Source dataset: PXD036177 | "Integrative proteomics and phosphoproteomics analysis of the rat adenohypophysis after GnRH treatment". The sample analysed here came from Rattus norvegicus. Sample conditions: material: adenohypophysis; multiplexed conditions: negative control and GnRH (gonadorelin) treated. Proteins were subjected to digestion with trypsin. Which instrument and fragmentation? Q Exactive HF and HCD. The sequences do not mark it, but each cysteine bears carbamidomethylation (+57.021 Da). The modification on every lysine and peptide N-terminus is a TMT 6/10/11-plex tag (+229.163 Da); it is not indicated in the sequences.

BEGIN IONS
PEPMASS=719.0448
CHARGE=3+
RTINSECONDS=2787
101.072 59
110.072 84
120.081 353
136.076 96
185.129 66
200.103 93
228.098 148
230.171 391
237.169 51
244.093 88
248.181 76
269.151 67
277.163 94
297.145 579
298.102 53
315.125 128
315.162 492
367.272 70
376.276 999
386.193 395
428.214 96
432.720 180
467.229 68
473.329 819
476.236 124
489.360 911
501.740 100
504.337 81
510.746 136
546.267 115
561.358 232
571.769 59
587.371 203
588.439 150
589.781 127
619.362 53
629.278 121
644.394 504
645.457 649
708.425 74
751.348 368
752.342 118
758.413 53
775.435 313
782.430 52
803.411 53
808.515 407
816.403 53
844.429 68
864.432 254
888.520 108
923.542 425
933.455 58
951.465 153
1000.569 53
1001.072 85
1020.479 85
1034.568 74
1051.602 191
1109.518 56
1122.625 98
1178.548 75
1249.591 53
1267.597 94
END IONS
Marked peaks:
376.276 → y1
473.329 → y2
644.394 → y4
230.171 → tag ion
751.348 → b5
120.081 → Imm-F
775.435 → y5
864.432 → b6
587.371 → y3
951.465 → b7
888.520 → y6
1267.597 → b11
1020.479 → b8-H2O
1178.548 → b10-H2O
933.455 → b7-H2O
1249.591 → b11-H2O
758.413 → y5-NH3
237.169 → y2++
Matches:
* DSFGDLSSASAIMGNPK: 0.99
Chemical formula: C87[13C]8H153N21[15N]2O31S; Monoisotopic mass: 2154.1033 Da; Explained intensity: 39%; Observed mass: 2154.113 Da; Order not fixed by the main ion series: D1-D5, S8-A11